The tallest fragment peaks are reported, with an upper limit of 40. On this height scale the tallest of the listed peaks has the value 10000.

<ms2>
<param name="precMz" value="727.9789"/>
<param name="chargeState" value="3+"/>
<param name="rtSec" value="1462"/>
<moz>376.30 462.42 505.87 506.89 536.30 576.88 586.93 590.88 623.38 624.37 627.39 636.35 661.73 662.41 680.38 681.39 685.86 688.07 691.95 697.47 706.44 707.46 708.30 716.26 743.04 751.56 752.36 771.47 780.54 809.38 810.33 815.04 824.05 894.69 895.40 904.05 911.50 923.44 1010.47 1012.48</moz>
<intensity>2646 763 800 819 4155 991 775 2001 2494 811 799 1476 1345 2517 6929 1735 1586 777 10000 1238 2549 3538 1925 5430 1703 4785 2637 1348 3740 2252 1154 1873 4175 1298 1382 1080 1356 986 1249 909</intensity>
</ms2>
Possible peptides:
1. (tmt)-C(cam)SC(cam)ATGGSC(cam)TC(cam)AGSC(cam)K(tmt) (prob. 0.99)
PTMs: a TMT 6/10/11-plex tag on the N-terminus, carbamidomethylation on C1, carbamidomethylation on C3, carbamidomethylation on C9, carbamidomethylation on C11, carbamidomethylation on C15 and a TMT 6/10/11-plex tag on K16
Molecular formula: C76[13C]8H142N24[15N]2O31S5
Theoretical neutral mass: 2180.9147 Da
Precursor mass error: +0.1 ppm
Matched intensity: 73%
Backbone bonds with an ion: 10 of 15
Protein: Metallothionein-1E (MT1E, P04732)
Position in protein: 5-20
Protein's organism: Homo sapiens
Specificity: one end was not made by the enzyme
Peak annotations:
376.30	y1
462.42	b7++
505.87	b8++
506.89	y7++
536.30	y2
576.88	b9-H2O++
586.93	y8++
623.38	y3
624.37	y3 isotope
627.39	b10-H2O++
636.35	b10++
662.41	y4-H2O
680.38	y4
681.39	y4 isotope
707.46	b11-H2O++
716.26	b11++
743.04	b12-H2O++
751.56	y5
752.36	y5 isotope
771.47	b13-H2O++
780.54	b13++
809.38	b5
810.33	b5 isotope
815.04	b14-H2O++
824.05	b14++
904.05	b15++
911.50	y6
923.44	b7
1010.47	b8
1012.48	y7

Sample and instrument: organism=Homo sapiens. The peptides come from proteins digested with trypsin. Instrument = Orbitrap Fusion Lumos; fragmentation = CID. Fragments were measured at unit resolution, so match them within 0.5 m/z.